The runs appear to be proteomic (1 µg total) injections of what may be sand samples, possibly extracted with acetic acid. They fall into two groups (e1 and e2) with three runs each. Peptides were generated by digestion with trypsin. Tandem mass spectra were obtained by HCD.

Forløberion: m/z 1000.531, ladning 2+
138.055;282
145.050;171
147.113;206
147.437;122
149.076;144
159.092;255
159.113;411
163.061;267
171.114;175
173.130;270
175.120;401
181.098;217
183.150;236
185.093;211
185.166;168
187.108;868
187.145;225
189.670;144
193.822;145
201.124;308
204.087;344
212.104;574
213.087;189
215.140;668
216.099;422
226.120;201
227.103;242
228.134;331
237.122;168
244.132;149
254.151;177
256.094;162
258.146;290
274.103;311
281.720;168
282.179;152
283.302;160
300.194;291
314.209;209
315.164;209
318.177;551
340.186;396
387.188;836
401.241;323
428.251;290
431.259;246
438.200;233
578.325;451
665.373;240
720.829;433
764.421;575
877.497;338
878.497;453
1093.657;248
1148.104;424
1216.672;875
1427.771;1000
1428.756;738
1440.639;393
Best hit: SVITGDPNPEIIWFINGK (confidence 99%)
Molecular formula: C93H142N22O27 | Calculated monoisotopic mass: 1999.0415 Da | Matched intensity: 44% | Bonds covered: 11 of 17 | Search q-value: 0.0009 | Residues whose order the peaks leave open: S1-V2, G5-D6, P7-N8, P9-I11, N16-G17
Fragment assignments: {"y1": 147.113, "immonium W": 159.092, "a2": 159.113, "b2": 187.108, "internal TGD-H2O": 256.094, "internal TGD": 274.103, "b3-H2O": 282.179, "b3": 300.194, "internal VIT": 314.209, "y3": 318.177, "internal PEI": 340.186, "internal ITGD": 387.188, "b4": 401.241, "y4": 431.259, "internal PNPE": 438.200, "y5": 578.325, "y6": 764.421, "y7": 877.497, "y10": 1216.672, "y12": 1427.771}